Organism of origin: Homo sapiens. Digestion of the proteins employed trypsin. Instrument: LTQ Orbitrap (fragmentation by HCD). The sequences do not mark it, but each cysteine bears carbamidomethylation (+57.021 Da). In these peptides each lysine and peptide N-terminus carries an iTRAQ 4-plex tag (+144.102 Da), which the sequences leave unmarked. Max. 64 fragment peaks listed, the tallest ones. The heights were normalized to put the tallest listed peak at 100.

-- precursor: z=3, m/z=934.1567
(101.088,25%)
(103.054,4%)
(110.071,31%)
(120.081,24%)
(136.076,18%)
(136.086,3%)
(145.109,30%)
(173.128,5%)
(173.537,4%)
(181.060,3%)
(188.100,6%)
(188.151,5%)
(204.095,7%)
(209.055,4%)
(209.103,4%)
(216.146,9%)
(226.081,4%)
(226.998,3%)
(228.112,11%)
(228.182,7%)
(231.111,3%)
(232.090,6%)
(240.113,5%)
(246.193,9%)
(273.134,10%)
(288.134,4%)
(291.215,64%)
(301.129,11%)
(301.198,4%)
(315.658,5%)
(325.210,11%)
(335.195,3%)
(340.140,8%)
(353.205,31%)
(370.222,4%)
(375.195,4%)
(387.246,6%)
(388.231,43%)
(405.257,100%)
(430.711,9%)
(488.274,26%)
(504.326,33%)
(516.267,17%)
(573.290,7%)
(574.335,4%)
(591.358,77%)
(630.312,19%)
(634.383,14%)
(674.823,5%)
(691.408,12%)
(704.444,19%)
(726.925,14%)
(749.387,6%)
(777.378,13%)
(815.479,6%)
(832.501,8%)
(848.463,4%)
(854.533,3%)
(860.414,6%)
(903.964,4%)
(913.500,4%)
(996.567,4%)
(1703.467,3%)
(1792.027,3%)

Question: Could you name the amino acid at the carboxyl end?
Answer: It is lysine (K).

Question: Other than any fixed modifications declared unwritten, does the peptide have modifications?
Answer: No, none.

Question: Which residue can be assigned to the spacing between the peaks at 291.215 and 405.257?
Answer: The difference is 114.042, which corresponds to asparagine (N), residue mass 114.043.

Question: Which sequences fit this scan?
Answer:
- AHYGGFTVQNEANKYQISVNK [99%]

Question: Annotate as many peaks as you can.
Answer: {"imm. H": 110.071, "imm. F": 120.081, "imm. Y": 136.076, "cleaved tag": 145.109, "a1+": 188.151, "b1+": 216.146, "internal HY-CO": 273.134, "y1+": 291.215, "internal HY": 301.129, "b5++": 315.658, "a2+": 325.210, "b2-H2O+": 335.195, "b2+": 353.205, "y2-H2O+": 387.246, "y2-NH3+": 388.231, "y2+": 405.257, "b7-H2O++": 430.711, "a3+": 488.274, "y3+": 504.326, "b3+": 516.267, "b4+": 573.290, "y4-NH3+": 574.335, "y4+": 591.358, "b5+": 630.312, "y8++": 634.383, "b11++": 674.823, "y9++": 691.408, "y5+": 704.444, "y10++": 726.925, "a6+": 749.387, "b6+": 777.378, "y6-NH3+": 815.479, "y6+": 832.501, "y12++": 848.463, "b7-H2O+": 860.414}

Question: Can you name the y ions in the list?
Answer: y1, y2, y3, y4, y5, y6, y8, y9, y10 and y12.

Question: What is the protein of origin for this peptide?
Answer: Fibrinogen beta chain (FGB, P02675), residues 354 to 374.

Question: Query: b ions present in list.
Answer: b1, b2, b3, b4, b5, b6 and b11.